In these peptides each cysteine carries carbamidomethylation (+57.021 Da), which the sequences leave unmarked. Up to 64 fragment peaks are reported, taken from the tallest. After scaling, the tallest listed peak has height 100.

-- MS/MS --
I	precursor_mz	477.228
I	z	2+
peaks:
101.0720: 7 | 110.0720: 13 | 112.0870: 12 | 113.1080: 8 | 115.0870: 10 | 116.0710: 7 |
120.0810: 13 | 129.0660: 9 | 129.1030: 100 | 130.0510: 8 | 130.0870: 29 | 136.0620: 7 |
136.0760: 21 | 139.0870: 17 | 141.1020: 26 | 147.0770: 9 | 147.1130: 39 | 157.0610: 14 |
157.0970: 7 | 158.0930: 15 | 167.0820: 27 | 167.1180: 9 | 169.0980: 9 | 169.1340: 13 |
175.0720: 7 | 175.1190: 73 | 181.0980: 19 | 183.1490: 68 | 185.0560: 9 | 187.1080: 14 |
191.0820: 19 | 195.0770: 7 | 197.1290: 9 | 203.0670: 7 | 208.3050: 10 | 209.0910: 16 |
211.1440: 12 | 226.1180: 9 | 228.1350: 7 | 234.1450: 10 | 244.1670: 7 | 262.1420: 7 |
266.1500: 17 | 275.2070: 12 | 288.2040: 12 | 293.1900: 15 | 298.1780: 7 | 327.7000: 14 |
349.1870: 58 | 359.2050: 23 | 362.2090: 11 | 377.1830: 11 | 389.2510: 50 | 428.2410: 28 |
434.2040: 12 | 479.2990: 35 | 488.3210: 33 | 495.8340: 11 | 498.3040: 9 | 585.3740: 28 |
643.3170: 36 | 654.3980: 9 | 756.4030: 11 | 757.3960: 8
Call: (-17.03)-QPS(+79.97)VGFKK
Chance of being right: 99%
Other contenders: none close
Modified residues: cyclisation to pyroglutamate on the N-terminus and phosphorylation on S3; Elemental formula: C41H65N10O14P; Monoisotopic mass: 952.4419 Da; Matched intensity: 29%; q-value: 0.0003; Protein match: Inner centromere protein ARK-binding domain-containing protein (NCU05211, Q7S9C3); Position in protein: 1309-1316; Organism: Neurospora crassa; Neutral mass: 952.441 Da; Residues the ladder does not order: Q1-P2, S3-V4, G5-F6
Peaks accounted for: 101.0720 imm Q, 120.0810 imm F, 129.1030 y1-H2O, 130.0870 y1-NH3, 147.1130 y1, 181.0980 a2, 191.0820 b2-H2O, 209.0910 b2, 275.2070 y2, 377.1830 b4-H3PO4, 428.2410 precursor-H3PO4 2+, 434.2040 b5-H3PO4, 479.2990 y4

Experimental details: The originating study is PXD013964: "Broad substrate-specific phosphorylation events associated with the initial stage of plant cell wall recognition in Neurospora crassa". This sample is of Neurospora crassa origin. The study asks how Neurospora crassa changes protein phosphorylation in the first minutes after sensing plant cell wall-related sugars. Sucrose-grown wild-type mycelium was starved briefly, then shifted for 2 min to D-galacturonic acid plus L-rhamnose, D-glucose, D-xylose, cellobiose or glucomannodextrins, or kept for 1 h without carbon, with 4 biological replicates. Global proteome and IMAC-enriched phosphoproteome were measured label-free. Recorded for this sample: strain: FGSC 2489; genotype: wild type; medium: Vogel's salts, pre-grown on 2% sucrose; treatment: glucomannodextrins; dose: 2 mM; time: 2 minute; extract: IMAC phosphopeptide enrichment. The peptides come from proteins digested with trypsin. Acquired on Q Exactive.